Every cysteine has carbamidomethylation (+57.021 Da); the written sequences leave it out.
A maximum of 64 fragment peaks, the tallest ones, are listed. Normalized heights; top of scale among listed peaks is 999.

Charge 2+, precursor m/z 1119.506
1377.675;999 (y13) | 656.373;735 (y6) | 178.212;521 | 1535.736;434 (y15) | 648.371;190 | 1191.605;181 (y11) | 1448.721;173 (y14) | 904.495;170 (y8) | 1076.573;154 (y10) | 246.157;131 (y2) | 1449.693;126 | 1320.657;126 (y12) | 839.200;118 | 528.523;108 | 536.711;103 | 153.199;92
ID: IDEEDTSAGEDTATFPAIEAR - 90%
Modifications: none | Chemical formula: C93H144N24O40 | Monoisotopic mass: 2236.9972 Da | Intensity explained: 71% | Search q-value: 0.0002 | Protein match: Fanconi anemia group I protein homolog (LOC113492095, A0A7E5VA98) | Location: 1080-1100 | Measured neutral mass: 2236.997 Da

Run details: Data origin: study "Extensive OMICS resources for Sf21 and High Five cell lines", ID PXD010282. The study covers Spodoptera frugiperda and Trichoplusia ni. Proteins were proteolysed with trypsin. Fragment peaks have been charge-reduced to 1+ wherever their charge could be determined.